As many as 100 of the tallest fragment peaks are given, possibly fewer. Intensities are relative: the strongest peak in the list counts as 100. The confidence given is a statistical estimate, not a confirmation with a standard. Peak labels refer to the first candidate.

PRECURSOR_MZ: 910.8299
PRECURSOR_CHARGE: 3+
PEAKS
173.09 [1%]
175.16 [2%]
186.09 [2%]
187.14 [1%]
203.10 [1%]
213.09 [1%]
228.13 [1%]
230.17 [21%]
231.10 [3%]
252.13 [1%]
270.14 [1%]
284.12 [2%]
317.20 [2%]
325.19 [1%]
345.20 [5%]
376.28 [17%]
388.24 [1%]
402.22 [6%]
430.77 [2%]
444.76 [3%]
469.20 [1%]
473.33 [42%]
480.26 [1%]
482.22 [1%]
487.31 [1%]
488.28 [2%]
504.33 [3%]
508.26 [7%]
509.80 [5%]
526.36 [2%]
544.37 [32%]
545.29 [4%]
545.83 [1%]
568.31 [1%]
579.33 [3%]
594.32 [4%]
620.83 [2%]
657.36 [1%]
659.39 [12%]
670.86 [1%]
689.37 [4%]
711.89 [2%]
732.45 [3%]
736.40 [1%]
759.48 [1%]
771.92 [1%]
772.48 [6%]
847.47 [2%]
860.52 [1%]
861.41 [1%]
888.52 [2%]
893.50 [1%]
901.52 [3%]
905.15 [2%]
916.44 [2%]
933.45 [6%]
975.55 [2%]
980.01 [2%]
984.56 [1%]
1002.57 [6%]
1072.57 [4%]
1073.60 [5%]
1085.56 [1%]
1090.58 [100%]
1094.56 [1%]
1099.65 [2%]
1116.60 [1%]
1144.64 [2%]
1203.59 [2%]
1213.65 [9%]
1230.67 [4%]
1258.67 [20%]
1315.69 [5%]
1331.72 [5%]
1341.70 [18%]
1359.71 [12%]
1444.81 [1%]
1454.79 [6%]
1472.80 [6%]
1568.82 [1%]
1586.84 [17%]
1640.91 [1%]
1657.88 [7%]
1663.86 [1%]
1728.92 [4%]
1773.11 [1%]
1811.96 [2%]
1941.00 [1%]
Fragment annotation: 173.09 (internal-AT), 186.09 (internal-NA), 203.10 (internal-TE-CO), 213.09 (internal-DP), 228.13 (internal-IN), 230.17 (tag ion), 231.10 (internal-TE), 252.13 (internal-PAT-H2O), 270.14 (internal-PAT), 284.12 (internal-DPA), 376.28 (y1), 402.22 (b2), 444.76 (b4(2+)), 473.33 (y2), 487.31 (internal-K(+229.16)E), 488.28 (b5(2+)), 526.36 (y3-H2O), 544.37 (y3), 568.31 (internal-PATINA), 594.32 (b7(2+)), 620.83 (b8-H2O(2+)), 659.39 (y4), 689.37 (internal-DK(+229.16)ES), 759.48 (b3), 772.48 (y5), 860.52 (a4), 888.52 (b4), 901.52 (y6), 905.15 (p-NH3(3+)), 975.55 (b5), 980.01 (b15(2+)), 984.56 (y7-H2O), 1002.57 (y7), 1072.57 (b6-H2O), 1073.60 (y8), 1085.56 (b17-NH3(2+)), 1090.58 (b6), 1144.64 (y9), 1213.65 (y19-H2O(2+)), 1230.67 (a8), 1258.67 (b8), 1331.72 (a9), 1341.70 (b9-H2O), 1359.71 (b9), 1444.81 (a10), 1454.79 (b10-H2O), 1472.80 (b10), 1568.82 (b11-H2O), 1586.84 (b11), 1640.91 (y14), 1657.88 (b12), 1728.92 (b13), 1811.96 (b14-H2O), 1941.00 (b15-H2O)
Peptide call: (+229.16)-GDK(+229.16)ESDPATINAATEIDAPK(+229.16) [99%]
PTMs: a TMT 6/10/11-plex tag on the N-terminus, a TMT 6/10/11-plex tag on K3 and a TMT 6/10/11-plex tag on K20
Chemical formula: C109[13C]12H199N26[15N]3O41
Monoisotopic mass: 2729.4692 Da
Precursor error: -0.5 ppm
Explained intensity: 84%
Cleavages seen: 18 of 19
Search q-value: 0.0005
Source protein: Tenascin (Tnc, Q80YX1)
Location: 970-989
Organism: Mus musculus
Neutral mass: 2729.468 Da

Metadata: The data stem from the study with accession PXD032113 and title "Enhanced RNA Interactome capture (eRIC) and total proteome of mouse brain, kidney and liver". The sample analysed here came from Mus musculus. The sample: strain: C57BL/6J; genotype: wild type. Proteins were digested with trypsin. Source instrument: Orbitrap Fusion Lumos.